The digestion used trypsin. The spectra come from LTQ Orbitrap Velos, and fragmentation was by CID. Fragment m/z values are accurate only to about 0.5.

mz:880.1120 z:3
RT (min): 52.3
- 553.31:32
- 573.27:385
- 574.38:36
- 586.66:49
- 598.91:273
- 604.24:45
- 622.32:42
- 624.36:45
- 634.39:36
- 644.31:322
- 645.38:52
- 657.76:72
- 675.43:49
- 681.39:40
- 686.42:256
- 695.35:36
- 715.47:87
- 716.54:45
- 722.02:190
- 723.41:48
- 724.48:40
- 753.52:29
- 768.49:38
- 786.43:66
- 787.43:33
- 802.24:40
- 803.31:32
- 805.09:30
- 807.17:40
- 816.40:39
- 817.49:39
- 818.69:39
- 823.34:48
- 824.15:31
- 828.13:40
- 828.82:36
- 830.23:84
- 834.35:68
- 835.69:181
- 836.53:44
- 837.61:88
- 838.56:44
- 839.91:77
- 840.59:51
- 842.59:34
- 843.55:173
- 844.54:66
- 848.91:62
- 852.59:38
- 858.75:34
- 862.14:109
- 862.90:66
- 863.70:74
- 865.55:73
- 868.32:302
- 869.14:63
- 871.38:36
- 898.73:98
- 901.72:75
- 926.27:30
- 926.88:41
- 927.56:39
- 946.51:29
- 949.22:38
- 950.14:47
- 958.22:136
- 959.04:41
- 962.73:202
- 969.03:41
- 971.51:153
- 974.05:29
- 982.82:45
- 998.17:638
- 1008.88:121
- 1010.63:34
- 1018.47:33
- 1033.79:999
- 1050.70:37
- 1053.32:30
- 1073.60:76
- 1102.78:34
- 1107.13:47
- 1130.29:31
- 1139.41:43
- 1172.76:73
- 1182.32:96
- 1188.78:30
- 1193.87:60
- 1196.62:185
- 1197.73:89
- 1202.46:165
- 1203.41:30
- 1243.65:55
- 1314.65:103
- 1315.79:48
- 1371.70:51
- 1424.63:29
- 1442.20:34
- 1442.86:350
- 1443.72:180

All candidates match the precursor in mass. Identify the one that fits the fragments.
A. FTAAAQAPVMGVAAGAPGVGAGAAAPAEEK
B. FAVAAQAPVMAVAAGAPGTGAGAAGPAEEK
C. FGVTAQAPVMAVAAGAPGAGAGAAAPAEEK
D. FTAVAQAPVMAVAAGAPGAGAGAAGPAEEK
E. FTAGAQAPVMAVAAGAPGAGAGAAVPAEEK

C, which is FGVTAQAPVMAVAAGAPGAGAGAAAPAEEK.

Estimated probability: 0.99
Fragment annotation: 573.27 (y5), 644.31 (y6), 715.47 (y7), 786.43 (y8), 843.55 (y9), 971.51 (y11), 1196.62 (y14), 598.91 (y14^2), 604.24 (b6), 675.43 (b7), 1172.76 (b12), 1243.65 (b13), 1314.65 (b14), 1371.70 (b15), 686.42 (b15^2), 1442.86 (b16), 722.02 (b16^2), 898.73 (b21^2), 962.73 (b23^2), 998.17 (b24^2), 1033.79 (b25^2), 1182.32 (b28^2), 574.38 (y5 isotope), 645.38 (y6 isotope), 716.54 (y7 isotope), 787.43 (y8 isotope), 844.54 (y9 isotope), 1197.73 (y14 isotope), 1315.79 (b14 isotope), 1443.72 (b16 isotope)